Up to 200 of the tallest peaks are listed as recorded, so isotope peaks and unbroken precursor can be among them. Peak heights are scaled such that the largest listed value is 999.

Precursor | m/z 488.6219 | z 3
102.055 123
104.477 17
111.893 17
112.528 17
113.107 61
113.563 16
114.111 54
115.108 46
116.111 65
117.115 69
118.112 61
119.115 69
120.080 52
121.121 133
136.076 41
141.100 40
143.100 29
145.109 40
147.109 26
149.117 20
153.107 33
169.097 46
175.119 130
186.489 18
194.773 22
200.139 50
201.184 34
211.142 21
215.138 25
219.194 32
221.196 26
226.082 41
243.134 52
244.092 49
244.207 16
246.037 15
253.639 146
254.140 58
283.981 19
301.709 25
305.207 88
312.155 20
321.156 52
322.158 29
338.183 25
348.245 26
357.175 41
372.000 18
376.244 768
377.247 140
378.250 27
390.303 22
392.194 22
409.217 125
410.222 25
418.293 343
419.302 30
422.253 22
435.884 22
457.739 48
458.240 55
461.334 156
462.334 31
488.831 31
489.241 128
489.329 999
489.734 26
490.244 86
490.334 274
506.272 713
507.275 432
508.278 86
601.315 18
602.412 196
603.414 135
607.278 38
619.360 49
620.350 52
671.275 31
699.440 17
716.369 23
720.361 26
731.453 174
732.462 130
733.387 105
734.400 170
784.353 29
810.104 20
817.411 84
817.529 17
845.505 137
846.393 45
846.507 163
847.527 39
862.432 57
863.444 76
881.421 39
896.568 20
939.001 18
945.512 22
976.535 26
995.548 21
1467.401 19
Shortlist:
1. [+304.2054]-AILQ[+0.9840]NLPAYR (confidence 99%)
Modified residues: an iTRAQ 8-plex tag on the N-terminus and deamidation on Q4; Matched intensity: 55%
Fragment annotation:
- reporter ion, 113.107
- reporter ion, 114.111
- reporter ion, 115.108
- reporter ion, 116.111
- reporter ion, 117.115
- reporter ion, 118.112
- reporter ion, 119.115
- reporter ion, 121.121
- immonium Y, 136.076
- internal-PA-28, 141.100
- internal-PA, 169.097
- y(1), 175.119
- internal-LP, 211.142
- internal-LQ[+0.9840]-28, 215.138
- internal-LQ[+0.9840], 243.134
- internal-Q[+0.9840]N, 244.092
- y(4)^2+, 253.639
- y(4)^2+ 13C, 254.140
- y(2)-17, 321.156
- y(2), 338.183
- internal-LQ[+0.9840]N, 357.175
- b(1), 376.244
- b(1) 13C, 377.247
- b(1) 13C2, 378.250
- y(3)-17, 392.194
- y(3), 409.217
- y(3) 13C, 410.222
- a(2), 461.334
- a(2) 13C, 462.334
- y(4), 506.272
- y(4) 13C, 507.275
- y(4) 13C2, 508.278
- b(3), 602.412
- b(3) 13C, 603.414
- y(5), 619.360
- y(6)-17, 716.369
- b(4), 731.453
- b(4) 13C, 732.462
- y(6), 733.387
- b(5), 845.505
- y(7), 862.432

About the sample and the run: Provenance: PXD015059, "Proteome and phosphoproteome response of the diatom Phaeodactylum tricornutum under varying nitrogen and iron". Material from Phaeodactylum tricornutum was analysed. The sample: material: cells. Proteins were cut into peptides with trypsin. MS used: LTQ Orbitrap Velos.